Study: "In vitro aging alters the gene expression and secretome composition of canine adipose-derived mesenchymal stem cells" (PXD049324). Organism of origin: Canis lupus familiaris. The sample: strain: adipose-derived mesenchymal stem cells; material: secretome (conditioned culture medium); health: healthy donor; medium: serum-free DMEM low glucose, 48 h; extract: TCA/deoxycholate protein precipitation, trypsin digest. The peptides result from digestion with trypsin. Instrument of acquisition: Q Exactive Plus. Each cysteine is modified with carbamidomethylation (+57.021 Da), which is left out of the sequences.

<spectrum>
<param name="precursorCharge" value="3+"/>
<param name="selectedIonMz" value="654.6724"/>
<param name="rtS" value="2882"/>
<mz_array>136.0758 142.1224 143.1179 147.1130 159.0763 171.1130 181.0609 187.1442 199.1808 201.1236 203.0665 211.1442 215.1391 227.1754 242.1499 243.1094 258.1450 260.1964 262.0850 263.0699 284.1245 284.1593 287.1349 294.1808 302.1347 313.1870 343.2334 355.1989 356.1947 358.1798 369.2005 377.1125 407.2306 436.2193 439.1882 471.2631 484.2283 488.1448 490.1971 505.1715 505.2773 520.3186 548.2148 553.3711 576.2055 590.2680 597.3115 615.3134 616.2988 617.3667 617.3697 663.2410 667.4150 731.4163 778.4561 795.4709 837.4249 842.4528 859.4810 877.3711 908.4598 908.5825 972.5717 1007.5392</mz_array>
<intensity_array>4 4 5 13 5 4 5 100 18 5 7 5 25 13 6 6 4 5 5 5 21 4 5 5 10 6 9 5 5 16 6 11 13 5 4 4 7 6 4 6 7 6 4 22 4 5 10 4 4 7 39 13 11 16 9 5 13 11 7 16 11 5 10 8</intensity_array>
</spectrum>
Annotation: 147.1130 (y1 +K) | 260.1964 (y2 +I) | 407.2306 (y3 +M(+15.99)) | 520.3186 (y4 +L) | 617.3697 (y5 +P) | 731.4163 (y6 +N) | 859.4810 (y7 +Q) | 972.5717 (y8 +L) | 215.1391 (b2 +TI) | 615.3134 (b6) | 877.3711 (b8 +M(+15.99)D) | 343.2334 (y3-64) | 553.3711 (y5-64) | 667.4150 (y6-64) | 795.4709 (y7-64) | 842.4528 (y7-17) | 284.1593 (b3-18) | 355.1989 (b4-18) | 187.1442 (a2) | 159.0763 (SA internal) | 199.1808 (IL-28 internal) | 201.1236 (IS internal) | 211.1442 (PL internal) | 227.1754 (IL internal) | 242.1499 (LQ internal) | 243.1094 (QN internal) | 262.0850 (NM(+15.99) internal) | 263.0699 (M(+15.99)D internal) | 287.1349 (SAQ internal) | 356.1947 (LQN internal) | 358.1798 (PLM(+15.99) internal) | 377.1125 (NM(+15.99)D internal) | 471.2631 (PLM(+15.99)I internal) | 490.1971 (NM(+15.99)DI internal) | 505.1715 (QNM(+15.99)D internal)
Candidates:
* TISAQNM(+15.99)DILQNPLM(+15.99)IK	99%
PTMs: oxidation on M7 and oxidation on M15; Molecular formula: C83H144N22O28S2; Calculated mass: 1960.9962 Da; Share of listed intensity explained: 68%; Bond coverage: 11 of 16; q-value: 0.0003; Protein: Alpha-galactosidase (NAGA, A0A8C0PJN6); Organism: Canis lupus; Order not shown by the fragments: T1-I2, S3-N6, M7-D8